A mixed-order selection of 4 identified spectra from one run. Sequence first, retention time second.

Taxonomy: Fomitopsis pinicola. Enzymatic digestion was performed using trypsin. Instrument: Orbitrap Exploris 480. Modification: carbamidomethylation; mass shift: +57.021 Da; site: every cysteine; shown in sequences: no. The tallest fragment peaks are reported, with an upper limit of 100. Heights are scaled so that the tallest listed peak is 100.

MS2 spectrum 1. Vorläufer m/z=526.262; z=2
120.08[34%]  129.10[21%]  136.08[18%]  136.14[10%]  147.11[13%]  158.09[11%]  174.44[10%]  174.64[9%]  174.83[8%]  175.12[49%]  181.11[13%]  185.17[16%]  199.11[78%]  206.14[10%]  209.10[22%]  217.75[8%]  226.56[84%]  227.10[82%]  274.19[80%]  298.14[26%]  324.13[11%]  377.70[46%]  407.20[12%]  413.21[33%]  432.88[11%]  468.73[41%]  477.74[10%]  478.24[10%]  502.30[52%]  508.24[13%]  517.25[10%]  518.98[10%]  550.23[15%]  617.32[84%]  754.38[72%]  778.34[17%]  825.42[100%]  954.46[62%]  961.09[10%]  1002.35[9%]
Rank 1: PEAHDVEVR, probability 99%
Annotated peaks: y1-NH3+ 158.09; y1+ 175.12; internal AH-CO 181.11; a2+ 199.11; internal AH 209.10; b2+ 227.10; y2+ 274.19; b3+ 298.14; internal AHD 324.13; y6++ 377.70; y7++ 413.21; y8-H2O++ 468.73; y8++ 477.74; y4+ 502.30; parent-H2O++ 517.25; b5+ 550.23; y5+ 617.32; y6+ 754.38; b7+ 778.34; y7+ 825.42; y8+ 954.46
Eluted at 22.3 min

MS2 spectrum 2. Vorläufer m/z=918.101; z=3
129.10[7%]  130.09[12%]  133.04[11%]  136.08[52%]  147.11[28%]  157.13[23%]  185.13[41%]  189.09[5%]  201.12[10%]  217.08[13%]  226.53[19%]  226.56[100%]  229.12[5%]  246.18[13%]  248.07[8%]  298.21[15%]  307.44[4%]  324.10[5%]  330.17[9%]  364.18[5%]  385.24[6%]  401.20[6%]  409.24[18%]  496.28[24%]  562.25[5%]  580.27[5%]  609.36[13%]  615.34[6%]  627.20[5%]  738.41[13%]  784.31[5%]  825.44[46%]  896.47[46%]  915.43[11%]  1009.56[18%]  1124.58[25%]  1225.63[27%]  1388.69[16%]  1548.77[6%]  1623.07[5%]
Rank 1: AILSETGGGETTSCYTDLASELSYVK, probability 99%
Annotated peaks: y1-H2O+ 129.10; y1-NH3+ 130.09; imm. C(cam) 133.04; imm. Y 136.08; y1+ 147.11; a2+ 157.13; b2+ 185.13; internal TS 189.09; internal LS 201.12; internal SE 217.08; internal DL 229.12; y2+ 246.18; internal SC 248.07; b3+ 298.21; internal CY 324.10; internal LSE 330.17; internal LSY 364.18; b4+ 385.24; internal TDLA 401.20; y3+ 409.24; y4+ 496.28; y5+ 609.36; b6+ 615.34; y6+ 738.41; y7+ 825.44; y8+ 896.47; b10+ 915.43; y9+ 1009.56; y10+ 1124.58; y11+ 1225.63; y12+ 1388.69
Eluted at 86.8 min

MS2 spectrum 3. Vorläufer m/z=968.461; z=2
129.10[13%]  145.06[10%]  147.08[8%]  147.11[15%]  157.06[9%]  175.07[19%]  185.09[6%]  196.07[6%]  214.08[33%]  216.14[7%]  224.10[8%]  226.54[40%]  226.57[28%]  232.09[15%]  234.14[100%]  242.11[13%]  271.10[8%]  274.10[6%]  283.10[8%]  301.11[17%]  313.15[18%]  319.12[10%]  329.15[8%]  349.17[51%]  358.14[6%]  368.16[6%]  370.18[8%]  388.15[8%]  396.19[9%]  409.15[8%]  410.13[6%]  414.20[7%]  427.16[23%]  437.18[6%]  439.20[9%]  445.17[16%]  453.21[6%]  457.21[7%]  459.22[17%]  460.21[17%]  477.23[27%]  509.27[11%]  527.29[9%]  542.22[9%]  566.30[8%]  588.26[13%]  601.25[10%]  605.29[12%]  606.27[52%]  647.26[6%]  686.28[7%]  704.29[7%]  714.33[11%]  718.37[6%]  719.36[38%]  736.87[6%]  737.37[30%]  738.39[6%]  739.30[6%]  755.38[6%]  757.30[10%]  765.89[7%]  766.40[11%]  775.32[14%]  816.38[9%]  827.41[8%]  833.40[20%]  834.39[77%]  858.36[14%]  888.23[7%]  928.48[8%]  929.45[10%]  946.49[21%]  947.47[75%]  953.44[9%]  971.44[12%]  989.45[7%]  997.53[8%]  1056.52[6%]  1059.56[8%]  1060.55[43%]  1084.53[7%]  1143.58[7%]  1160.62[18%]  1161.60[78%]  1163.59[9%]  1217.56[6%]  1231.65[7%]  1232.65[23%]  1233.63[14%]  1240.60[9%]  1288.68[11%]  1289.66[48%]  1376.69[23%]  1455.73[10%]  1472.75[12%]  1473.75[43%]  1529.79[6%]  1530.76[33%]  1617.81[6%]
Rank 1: SSGSSGPSGATIIDIEQN[Deamidated]SK, probability 99%
Annotated peaks: y1-H2O+ 129.10; internal SG 145.06; a2+ 147.08; y1+ 147.11; b2-H2O+ 157.06; b2+ 175.07; internal PS 185.09; b3-H2O+ 214.08; y2-H2O+ 216.14; internal SGP-H2O 224.10; b3+ 232.09; y2+ 234.14; internal SGP 242.11; b4-H2O+ 301.11; internal PSGA 313.15; b4+ 319.12; internal SSGP 329.15; y3+ 349.17; b5-H2O+ 388.15; b6-H2O+ 445.17; y4-H2O+ 459.22; y4-NH3+ 460.21; y4+ 477.23; internal PSGATI 527.29; b7-H2O+ 542.22; y5-H2O+ 588.26; y5+ 606.27; b8+ 647.26; b9-H2O+ 686.28; b9+ 704.29; y6+ 719.36; y14++ 737.37; y15++ 765.89; b10+ 775.32; y7-H2O+ 816.38; y7+ 834.39; b11-H2O+ 858.36; y8-H2O+ 929.45; y8+ 947.47; b12-H2O+ 971.44; b12+ 989.45; y9+ 1060.55; b13-H2O+ 1084.53; y10-H2O+ 1143.58; y10+ 1161.60; b14+ 1217.56; y11+ 1232.65; y12+ 1289.66; y13+ 1376.69; y14-H2O+ 1455.73; y14+ 1473.75; y15+ 1530.76; y16+ 1617.81
Eluted at 53.2 min

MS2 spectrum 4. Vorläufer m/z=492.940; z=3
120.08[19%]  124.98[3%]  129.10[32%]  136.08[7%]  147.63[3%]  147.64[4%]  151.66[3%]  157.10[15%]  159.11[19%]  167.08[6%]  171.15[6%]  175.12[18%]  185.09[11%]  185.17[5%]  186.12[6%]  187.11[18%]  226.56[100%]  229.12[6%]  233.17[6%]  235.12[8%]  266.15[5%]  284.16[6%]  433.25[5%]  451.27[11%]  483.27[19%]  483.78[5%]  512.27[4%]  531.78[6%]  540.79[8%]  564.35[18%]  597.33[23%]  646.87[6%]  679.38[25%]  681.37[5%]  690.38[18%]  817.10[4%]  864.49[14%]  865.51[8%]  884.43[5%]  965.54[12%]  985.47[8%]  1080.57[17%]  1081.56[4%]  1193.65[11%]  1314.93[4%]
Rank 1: PSVLDTGKDLYIR, probability 99%
Annotated peaks: imm. Y 136.08; a2+ 157.10; internal SV-CO 159.11; b2-H2O+ 167.08; y1+ 175.12; b2+ 185.09; internal GK 186.12; internal SV 187.11; internal LD 229.12; b3-H2O+ 266.15; b3+ 284.16; y3-H2O+ 433.25; y3+ 451.27; y8++ 483.27; b5+ 512.27; y9-H2O++ 531.78; y9++ 540.79; y4+ 564.35; y10++ 597.33; y11++ 646.87; y5+ 679.38; y12-H2O++ 681.37; y12++ 690.38; y7+ 864.49; y8+ 965.54; y9+ 1080.57; y10+ 1193.65
Eluted at 53.6 min